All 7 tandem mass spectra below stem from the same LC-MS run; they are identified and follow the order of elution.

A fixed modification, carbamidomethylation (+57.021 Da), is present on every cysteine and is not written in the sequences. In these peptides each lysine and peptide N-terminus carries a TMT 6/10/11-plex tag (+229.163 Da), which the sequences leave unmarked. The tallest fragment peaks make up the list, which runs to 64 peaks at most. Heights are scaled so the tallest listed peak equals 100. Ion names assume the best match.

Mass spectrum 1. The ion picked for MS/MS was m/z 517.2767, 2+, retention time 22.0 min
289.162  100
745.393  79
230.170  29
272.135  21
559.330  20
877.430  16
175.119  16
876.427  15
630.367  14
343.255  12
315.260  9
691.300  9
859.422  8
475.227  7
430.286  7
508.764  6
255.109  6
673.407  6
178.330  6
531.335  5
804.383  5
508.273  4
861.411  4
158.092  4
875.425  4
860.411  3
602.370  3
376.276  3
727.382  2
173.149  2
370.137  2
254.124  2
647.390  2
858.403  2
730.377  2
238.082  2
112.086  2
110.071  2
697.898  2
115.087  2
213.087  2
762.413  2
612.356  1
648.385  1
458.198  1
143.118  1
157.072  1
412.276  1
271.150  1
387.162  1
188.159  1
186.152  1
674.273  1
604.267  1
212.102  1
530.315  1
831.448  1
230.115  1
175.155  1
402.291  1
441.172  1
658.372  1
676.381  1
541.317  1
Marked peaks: 175.12 -> y1 +R | 289.16 -> y2 +N | 475.23 -> y4 +AD | 604.27 -> y5 +E | 691.30 -> y6 +S | 343.26 -> b1 +L | 430.29 -> b2 +S | 559.33 -> b3 +E | 630.37 -> b4 +A | 745.39 -> b5 +D | 158.09 -> y1-NH3 | 271.15 -> y2-H2O | 272.14 -> y2-NH3 | 387.16 -> y3-NH3 | 458.20 -> y4-NH3 | 674.27 -> y6-NH3 | 412.28 -> b2-H2O | 541.32 -> b3-H2O | 612.36 -> b4-H2O | 727.38 -> b5-H2O | 315.26 -> a1 | 402.29 -> a2 | 531.34 -> a3 | 602.37 -> a4 | 508.27 -> parent-H2O(2+) | 508.76 -> parent-NH3(2+) | 112.09 -> Imm-R-NH3 | 230.17 -> intact tag
Candidates:
#1 LSEADNR (confidence 99%)
Calculated mass: 1032.5403 Da
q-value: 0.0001

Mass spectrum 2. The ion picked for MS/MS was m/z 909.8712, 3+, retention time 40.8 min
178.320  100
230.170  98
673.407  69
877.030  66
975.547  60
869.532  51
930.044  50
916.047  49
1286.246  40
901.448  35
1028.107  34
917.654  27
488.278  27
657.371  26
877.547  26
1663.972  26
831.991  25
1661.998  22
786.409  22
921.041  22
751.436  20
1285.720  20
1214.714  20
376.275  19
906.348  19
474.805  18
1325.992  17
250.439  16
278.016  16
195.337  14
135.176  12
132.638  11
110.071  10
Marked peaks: 376.28 -> y1 +K | 673.41 -> y4 +PAE | 869.53 -> y6 +PV | 877.03 -> y13(2+) | 975.55 -> b5 | 488.28 -> b5(2+) | 657.37 -> b9(2+) | 930.04 -> b12(2+) +TSK | 1028.11 -> b14(2+) +PV | 921.04 -> b12-H2O(2+) | 230.17 -> intact tag
Candidates:
#1 KEGSDGPLATSKPVPAEK (confidence 90%)
Calculated mass: 2726.5990 Da
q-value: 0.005

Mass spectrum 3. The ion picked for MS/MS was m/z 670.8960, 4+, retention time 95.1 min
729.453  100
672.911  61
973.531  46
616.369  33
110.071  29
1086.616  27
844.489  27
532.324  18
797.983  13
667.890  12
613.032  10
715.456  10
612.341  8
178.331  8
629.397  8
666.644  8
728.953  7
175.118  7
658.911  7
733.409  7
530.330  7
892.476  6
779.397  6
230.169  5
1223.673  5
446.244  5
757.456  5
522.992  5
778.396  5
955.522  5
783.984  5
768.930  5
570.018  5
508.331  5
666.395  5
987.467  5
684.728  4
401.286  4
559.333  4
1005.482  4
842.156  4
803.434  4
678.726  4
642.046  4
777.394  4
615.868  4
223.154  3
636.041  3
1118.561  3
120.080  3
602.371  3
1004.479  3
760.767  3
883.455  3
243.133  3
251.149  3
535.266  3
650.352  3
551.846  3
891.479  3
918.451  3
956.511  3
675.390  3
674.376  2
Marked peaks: 175.12 -> y1 +R | 401.29 -> y3 +LL | 530.33 -> y4 +E | 629.40 -> y5 +V | 757.46 -> y6 +Q | 844.49 -> y7 +S | 973.53 -> y8 +E | 1086.62 -> y9 +I | 1223.67 -> y10 +H | 612.34 -> y10(2+) | 446.24 -> b2 +TD | 559.33 -> b3 +L | 508.33 -> b5(2+) +VK | 551.85 -> b6(2+) +S | 616.37 -> b7(2+) +E | 672.91 -> b8(2+) +L | 729.45 -> b9(2+) +L | 797.98 -> b10(2+) +H | 532.32 -> b10(3+) | 570.02 -> b11(3+) +I | 613.03 -> b12(3+) +E | 642.05 -> b13(3+) +S | 684.73 -> b14(3+) +Q | 760.77 -> b16(3+) +VE | 955.52 -> y8-H2O | 956.51 -> y8-NH3 | 666.40 -> parent-H2O(4+) | 666.64 -> parent-NH3(4+) | 223.15 -> LH-CO internal | 243.13 -> EL internal | 251.15 -> LH internal | 110.07 -> Imm-H | 230.17 -> intact tag
Candidates:
#1 TDLVKSELLHIESQVELLR (confidence 99%)
Calculated mass: 2679.5577 Da
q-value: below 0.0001

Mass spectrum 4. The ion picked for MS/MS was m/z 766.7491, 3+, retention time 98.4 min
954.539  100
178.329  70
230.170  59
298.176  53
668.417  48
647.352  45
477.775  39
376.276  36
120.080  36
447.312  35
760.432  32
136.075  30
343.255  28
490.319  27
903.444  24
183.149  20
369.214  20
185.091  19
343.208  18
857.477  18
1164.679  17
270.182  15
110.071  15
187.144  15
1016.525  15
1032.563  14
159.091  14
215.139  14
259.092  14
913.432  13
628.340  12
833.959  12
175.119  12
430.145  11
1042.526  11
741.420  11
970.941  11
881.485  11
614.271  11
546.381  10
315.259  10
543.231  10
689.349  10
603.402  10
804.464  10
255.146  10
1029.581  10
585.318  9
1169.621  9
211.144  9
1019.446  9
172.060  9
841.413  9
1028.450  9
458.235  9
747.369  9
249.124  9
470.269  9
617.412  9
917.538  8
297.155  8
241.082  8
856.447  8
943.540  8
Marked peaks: 175.12 -> y1 +R | 804.46 -> y7 | 917.54 -> y8 +I | 1032.56 -> y9 +D | 1169.62 -> y10 +H | 585.32 -> y10(2+) | 689.35 -> b4 | 903.44 -> b6 +VD | 1016.53 -> b7 +L | 110.07 -> Imm-H | 230.17 -> intact tag
Candidates:
#1 CDAIVDLIHDIQIVSTTR (confidence 90%)
Calculated mass: 2297.2252 Da
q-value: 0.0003

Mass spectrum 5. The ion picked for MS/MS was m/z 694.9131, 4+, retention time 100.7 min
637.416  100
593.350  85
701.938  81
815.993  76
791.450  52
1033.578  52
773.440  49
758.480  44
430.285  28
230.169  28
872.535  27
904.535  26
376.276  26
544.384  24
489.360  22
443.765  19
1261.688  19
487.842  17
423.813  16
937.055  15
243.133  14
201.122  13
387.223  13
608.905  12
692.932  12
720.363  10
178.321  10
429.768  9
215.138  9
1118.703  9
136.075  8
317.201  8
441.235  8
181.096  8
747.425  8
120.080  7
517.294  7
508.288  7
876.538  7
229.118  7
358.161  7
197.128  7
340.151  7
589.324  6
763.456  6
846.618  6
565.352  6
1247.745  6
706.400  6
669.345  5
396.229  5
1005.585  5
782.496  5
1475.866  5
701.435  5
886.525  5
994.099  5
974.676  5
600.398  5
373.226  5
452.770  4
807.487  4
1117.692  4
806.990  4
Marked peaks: 376.28 -> y1 +K | 489.36 -> y2 +L | 846.62 -> y3 +K | 423.81 -> y3(2+) | 974.68 -> y4 +Q | 487.84 -> y4(2+) | 544.38 -> y5(2+) +L | 608.91 -> y6(2+) +E | 637.42 -> y7(2+) +G | 701.94 -> y8(2+) +E | 758.48 -> y9(2+) +I | 815.99 -> y10(2+) +D | 872.54 -> y11(2+) +I | 937.06 -> y12(2+) +E | 317.20 -> b1 +S | 430.29 -> b2 +I | 593.35 -> b3 +Y | 791.45 -> b5 +PT | 904.54 -> b6 +L | 1033.58 -> b7 +E | 1261.69 -> b9 +ID | 600.40 -> y6-NH3(2+) | 692.93 -> y8-H2O(2+) | 806.99 -> y10-H2O(2+) | 807.49 -> y10-NH3(2+) | 773.44 -> b5-H2O | 886.53 -> b6-H2O | 565.35 -> a3 | 763.46 -> a5 | 876.54 -> a6 | 1005.59 -> a7 | 197.13 -> TL-H2O internal | 201.12 -> ID-CO internal | 215.14 -> TL internal | 229.12 -> ID internal | 243.13 -> LE internal | 340.15 -> EID-H2O internal | 358.16 -> EID internal | 441.24 -> PTLE internal | 669.35 -> PTLEID internal | 136.08 -> Imm-Y | 230.17 -> intact tag
Candidates:
#1 SIYPTLEIDIEGELQKLK (confidence 99%)
Calculated mass: 2775.6242 Da
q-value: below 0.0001

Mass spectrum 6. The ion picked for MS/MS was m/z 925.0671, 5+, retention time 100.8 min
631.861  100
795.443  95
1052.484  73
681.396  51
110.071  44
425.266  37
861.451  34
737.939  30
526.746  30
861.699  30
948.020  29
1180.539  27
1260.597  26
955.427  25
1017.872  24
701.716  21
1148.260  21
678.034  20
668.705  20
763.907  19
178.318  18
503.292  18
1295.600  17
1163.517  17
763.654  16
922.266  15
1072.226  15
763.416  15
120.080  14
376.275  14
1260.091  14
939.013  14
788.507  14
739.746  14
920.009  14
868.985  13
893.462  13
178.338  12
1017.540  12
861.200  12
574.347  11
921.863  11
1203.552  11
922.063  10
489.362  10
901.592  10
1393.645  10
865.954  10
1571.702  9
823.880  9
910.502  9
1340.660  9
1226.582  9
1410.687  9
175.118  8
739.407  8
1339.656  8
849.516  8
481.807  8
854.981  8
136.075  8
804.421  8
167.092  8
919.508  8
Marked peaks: 175.12 -> y1 +R | 503.29 -> y4 +TIN | 955.43 -> y7 +CYE | 1052.48 -> y8 +P | 526.75 -> y8(2+) | 1180.54 -> y9 +Q | 1571.70 -> y12 +YLD | 1203.55 -> y19(2+) | 1260.09 -> y20(2+) +L | 1295.60 -> y21(2+) +A | 849.52 -> b3 +KFD | 425.27 -> b3(2+) | 481.81 -> b4(2+) +L | 574.35 -> b6(2+) +GQ | 631.86 -> b7(2+) +D | 681.40 -> b8(2+) +V | 737.94 -> b9(2+) +I | 795.44 -> b10(2+) +D | 868.99 -> b11(2+) +F | 919.51 -> b12(2+) +T | 948.02 -> b13(2+) +G | 678.03 -> b14(3+) +H | 701.72 -> b15(3+) +A | 739.41 -> b16(3+) +L | 1017.54 -> b23(3+) | 1163.52 -> y9-NH3 | 910.50 -> b12-H2O(2+) | 939.01 -> b13-H2O(2+) | 110.07 -> Imm-H | 120.08 -> Imm-F | 136.08 -> Imm-Y | 739.75 -> b16(3+) iso1 | 920.01 -> b12(2+) iso1 | 1017.87 -> b23(3+) iso1 | 1260.60 -> y20(2+) iso1
Candidates:
#1 KFDLGQDVIDFTGHALALYRTDDYLDQPCYETINR (confidence 99%)
Calculated mass: 4620.3001 Da
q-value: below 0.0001

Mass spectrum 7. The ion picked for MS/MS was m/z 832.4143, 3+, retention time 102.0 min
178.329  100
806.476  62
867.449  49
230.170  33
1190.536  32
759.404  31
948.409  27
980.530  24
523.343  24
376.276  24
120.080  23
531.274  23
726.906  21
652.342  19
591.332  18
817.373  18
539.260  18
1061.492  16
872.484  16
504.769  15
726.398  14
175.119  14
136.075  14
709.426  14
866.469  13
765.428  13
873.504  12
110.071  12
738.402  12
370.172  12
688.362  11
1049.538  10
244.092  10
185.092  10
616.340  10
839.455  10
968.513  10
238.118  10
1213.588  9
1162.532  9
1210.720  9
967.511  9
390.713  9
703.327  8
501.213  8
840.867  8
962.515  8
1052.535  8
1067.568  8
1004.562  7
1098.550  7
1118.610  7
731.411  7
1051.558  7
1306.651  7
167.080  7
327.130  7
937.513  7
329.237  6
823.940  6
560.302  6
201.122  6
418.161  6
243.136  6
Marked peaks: 175.12 -> y1 +R | 539.26 -> y4 +SYN | 652.34 -> y5 +L | 765.43 -> y6 +L | 866.47 -> y7 +T | 967.51 -> y8 +T | 1098.55 -> y9 +M | 1213.59 -> y10 +D | 329.24 -> b1 +V | 591.33 -> b3 +FD | 738.40 -> b4 +F | 867.45 -> b5 +E | 980.53 -> b6 +L | 1067.57 -> b7 +S | 962.52 -> b6-H2O | 1049.54 -> b7-H2O | 839.46 -> a5 | 120.08 -> Imm-F | 136.08 -> Imm-Y | 230.17 -> intact tag | 968.51 -> y8 iso1
Candidates:
#1 VFDFELSSQDMTTLLSYNR (confidence 99%)
Calculated mass: 2494.2253 Da
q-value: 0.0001
Probable second peptide in the scan: GCLAGALLGDCVGSFYEAHDTVDLTSVLR, 4+, precursor 832.17. Ions: 560.30 -> b3 | 688.36 -> b5 | 759.40 -> b6 | 872.48 -> b7 | 1118.61 -> y10

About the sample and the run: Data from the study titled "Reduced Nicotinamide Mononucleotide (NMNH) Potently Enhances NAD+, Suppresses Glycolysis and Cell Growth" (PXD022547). Source organism: Homo sapiens. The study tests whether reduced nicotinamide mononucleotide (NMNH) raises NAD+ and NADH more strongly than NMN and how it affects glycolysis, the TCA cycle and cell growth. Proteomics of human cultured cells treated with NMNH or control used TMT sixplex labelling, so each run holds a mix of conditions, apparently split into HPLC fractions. The sample: material: cultured cells. Protease for the digest: trypsin. Instrument = Orbitrap Fusion Lumos; fragmentation = HCD.